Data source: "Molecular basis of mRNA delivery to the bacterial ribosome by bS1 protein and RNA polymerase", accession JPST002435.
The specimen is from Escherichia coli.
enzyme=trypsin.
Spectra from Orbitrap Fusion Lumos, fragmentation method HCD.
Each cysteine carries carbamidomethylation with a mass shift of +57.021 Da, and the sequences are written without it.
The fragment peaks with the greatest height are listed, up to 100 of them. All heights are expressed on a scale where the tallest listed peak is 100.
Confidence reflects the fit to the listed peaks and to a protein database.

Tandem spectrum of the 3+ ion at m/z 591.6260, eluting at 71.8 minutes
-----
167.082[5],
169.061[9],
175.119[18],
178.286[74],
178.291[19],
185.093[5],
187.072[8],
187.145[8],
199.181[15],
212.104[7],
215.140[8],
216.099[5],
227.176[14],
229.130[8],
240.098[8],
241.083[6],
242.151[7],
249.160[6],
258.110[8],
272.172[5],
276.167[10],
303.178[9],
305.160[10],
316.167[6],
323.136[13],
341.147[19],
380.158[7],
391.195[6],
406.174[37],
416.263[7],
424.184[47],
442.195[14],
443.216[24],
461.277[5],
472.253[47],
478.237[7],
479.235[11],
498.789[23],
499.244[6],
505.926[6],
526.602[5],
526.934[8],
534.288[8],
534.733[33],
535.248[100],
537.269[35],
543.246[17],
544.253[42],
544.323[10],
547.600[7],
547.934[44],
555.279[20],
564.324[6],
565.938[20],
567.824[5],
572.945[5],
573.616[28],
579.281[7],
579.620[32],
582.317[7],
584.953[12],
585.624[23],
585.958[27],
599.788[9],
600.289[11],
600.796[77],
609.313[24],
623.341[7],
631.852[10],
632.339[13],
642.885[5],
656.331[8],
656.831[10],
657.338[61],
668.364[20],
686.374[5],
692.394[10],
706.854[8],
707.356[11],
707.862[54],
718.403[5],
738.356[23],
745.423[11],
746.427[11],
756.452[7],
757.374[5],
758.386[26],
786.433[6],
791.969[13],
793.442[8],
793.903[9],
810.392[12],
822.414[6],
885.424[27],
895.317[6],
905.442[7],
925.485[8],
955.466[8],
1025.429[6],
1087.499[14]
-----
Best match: EGATTLLW(+15.99)FEHPAER
Match probability: 0.90
Mass error: +1.8 ppm
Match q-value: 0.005
Protein: tRNA-modifying protein YgfZ (ygfZ, Q8XD41)
Residues: 146-160
Protein's organism: Escherichia coli
Annotation:
y1	175.119
y4	472.253
y5	609.313
y5++	305.160
y6	738.356
y7	885.424
y7++	443.216
y8	1087.499
y8++	544.253
y9++	600.796
y10++	657.338
y11++	707.862
y12++	758.386
y12+++	505.926
y13++	793.903
y14++	822.414
b2	187.072
b3	258.110
b7	686.374
y8-H2O++	535.248
b2-H2O	169.061
b3-H2O	240.098
b4-H2O	341.147
b5-H2O	442.195
b6-H2O	555.279
b7-H2O	668.364
precursor-H2O+++	585.624
int TL-CO	187.145
int LL-CO	199.181
int TL	215.140
int LL	227.176
int LW(+15.99)	316.167
precursor-H2O+++ 13C	585.958